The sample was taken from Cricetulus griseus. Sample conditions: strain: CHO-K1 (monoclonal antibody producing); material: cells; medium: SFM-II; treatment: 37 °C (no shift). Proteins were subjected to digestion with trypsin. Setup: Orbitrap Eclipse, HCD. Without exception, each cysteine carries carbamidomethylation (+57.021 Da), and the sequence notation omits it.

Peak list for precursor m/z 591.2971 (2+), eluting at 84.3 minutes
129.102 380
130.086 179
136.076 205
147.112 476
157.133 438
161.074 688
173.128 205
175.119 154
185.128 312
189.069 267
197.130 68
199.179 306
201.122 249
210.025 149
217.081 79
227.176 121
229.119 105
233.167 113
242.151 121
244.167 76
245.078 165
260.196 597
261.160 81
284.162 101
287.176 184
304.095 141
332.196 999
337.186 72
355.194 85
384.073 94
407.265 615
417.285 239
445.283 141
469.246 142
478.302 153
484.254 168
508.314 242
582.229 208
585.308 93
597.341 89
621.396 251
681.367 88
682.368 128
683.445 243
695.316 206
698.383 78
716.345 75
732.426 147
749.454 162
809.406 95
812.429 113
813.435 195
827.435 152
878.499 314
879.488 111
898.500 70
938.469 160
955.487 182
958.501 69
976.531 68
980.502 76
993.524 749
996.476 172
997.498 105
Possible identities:
- GMDEQLTFLK (confidence 0.99)
PTMs: none
Molecular formula: C52H84N12O17S
Theoretical neutral mass: 1180.5798 Da
Explained intensity: 39%
Backbone bonds with an ion: 8 of 9
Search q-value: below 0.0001
Order not fixed by the main ion series: G1-M2
Interpreted peaks: {"147.112": "y1", "260.196": "y2", "407.265": "y3", "508.314": "y4", "621.396": "y5", "749.454": "y6", "878.499": "y7", "993.524": "y8", "189.069": "b2", "304.095": "b3", "129.102": "y1-H2O", "130.086": "y1-NH3", "732.426": "y6-NH3", "161.074": "a2"}